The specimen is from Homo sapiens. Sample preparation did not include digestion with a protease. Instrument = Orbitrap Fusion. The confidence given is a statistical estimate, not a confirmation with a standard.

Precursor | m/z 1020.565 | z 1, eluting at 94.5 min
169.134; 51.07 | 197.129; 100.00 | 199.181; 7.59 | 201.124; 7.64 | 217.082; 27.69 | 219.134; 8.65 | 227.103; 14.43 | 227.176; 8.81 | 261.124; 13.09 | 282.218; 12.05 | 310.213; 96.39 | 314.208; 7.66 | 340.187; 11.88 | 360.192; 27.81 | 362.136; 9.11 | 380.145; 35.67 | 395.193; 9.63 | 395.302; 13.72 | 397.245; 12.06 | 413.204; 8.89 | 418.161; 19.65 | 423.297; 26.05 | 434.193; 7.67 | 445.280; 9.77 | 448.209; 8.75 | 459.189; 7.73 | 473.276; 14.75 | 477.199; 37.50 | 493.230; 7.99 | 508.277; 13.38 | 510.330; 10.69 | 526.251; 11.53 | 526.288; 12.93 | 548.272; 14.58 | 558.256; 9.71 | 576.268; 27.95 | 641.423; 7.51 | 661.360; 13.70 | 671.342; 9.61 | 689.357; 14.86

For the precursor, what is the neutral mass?
1019.558 Da, found by subtracting 1.00728 from the m/z and multiplying the difference by 1.

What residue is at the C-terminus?
Leucine or isoleucine (L/I)

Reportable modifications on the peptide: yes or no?
No, none to report.

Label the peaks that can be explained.
y2-18 201.12, b2 217.08, y2 219.13, internal PVI 310.21, y3-18 314.21, internal YPV 360.19, b3 380.15, internal PVIL 423.30, b4-18 459.19, internal YPVI 473.28, b4 477.20, internal PVILS 510.33, a5 548.27, b5-18 558.26, b5 576.27, y6 641.42, a6 661.36, b6-18 671.34, b6 689.36

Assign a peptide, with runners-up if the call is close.
#1 SEYPVILSI | 0.99

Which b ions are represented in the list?
b2, b3, b4, b5 and b6.

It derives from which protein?
1-phosphatidylinositol 4,5-bisphosphate phosphodiesterase gamma-1 (PLCG1, P19174), residues 405 to 413.

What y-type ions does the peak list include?
y2 and y6.

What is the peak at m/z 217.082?
What appears at m/z 217.082 is b2, namely the first 2 residues (SE), charge 1+.